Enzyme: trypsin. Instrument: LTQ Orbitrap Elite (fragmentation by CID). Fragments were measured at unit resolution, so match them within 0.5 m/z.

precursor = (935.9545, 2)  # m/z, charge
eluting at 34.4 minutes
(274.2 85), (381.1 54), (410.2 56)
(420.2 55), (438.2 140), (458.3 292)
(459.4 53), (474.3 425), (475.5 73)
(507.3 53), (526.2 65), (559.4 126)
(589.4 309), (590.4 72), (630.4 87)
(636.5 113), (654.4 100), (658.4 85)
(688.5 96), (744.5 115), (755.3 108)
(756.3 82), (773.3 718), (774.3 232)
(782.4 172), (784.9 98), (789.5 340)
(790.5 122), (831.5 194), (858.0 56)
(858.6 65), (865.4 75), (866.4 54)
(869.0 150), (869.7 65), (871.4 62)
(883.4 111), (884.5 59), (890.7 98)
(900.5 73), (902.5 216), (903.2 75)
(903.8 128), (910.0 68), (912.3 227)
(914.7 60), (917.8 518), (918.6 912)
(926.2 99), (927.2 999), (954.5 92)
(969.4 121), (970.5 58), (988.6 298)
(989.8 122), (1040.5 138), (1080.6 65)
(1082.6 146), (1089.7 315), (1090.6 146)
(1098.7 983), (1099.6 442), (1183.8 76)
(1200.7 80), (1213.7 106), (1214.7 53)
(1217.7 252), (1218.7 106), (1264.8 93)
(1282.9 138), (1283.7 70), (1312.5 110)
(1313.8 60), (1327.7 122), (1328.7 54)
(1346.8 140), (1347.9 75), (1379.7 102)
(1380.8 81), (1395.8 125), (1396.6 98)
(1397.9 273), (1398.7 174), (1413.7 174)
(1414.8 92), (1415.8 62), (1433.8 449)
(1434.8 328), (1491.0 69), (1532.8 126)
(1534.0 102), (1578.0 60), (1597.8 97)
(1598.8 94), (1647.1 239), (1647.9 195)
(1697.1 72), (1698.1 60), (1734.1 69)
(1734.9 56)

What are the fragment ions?
| m/z | ion |
|---|---|
| 274.2 | y2 |
| 410.2 | a4 |
| 420.2 | b4-H2O |
| 438.2 | b4 |
| 474.3 | y4 |
| 475.5 | y4 13C |
| 507.3 | b5-H2O |
| 589.4 | y5 |
| 590.4 | y5 13C |
| 636.5 | b6-H2O |
| 654.4 | b6 |
| 688.5 | y6 |
| 782.4 | b7 |
| 789.5 | y7 |
| 790.5 | y7 13C |
| 858.6 | y16-H2O 2+ |
| 865.4 | b8-H2O |
| 883.4 | b8 |
| 884.5 | b8 13C |
| 900.5 | y8-NH3 |
| 917.8 | y8 |
| 927.2 | p-H2O 2+ |
| 954.5 | b9 |
| 988.6 | y9 |
| 989.8 | y9 13C |
| 1082.6 | b10 |
| 1089.7 | y10 |
| 1090.6 | y10 13C |
| 1183.8 | b11 |
| 1200.7 | y11-NH3 |
| 1217.7 | y11 |
| 1218.7 | y11 13C |
| 1346.8 | y12 |
| 1347.9 | y12 13C |
| 1379.7 | b13-H2O |
| 1380.8 | b13-H2O 13C |
| 1397.9 | b13 |
| 1398.7 | b13 13C |
| 1433.8 | y13 |
| 1434.8 | y13 13C |
| 1532.8 | y14 |
| 1534.0 | y14 13C |
| 1597.8 | b15 |
| 1598.8 | b15 13C |
| 1697.1 | b16 |
| 1698.1 | b16 13C |

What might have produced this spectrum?
1. HSNVSEQTAQTVDAEVR (confidence 0.99)

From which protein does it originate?
ATP-dependent zinc metalloprotease FtsH (ftsH, A0A1E7YRT0), residues 537 to 553.

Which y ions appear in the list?
y2, y4, y5, y6, y7, y8, y9, y10, y11, y12, y13 and y14.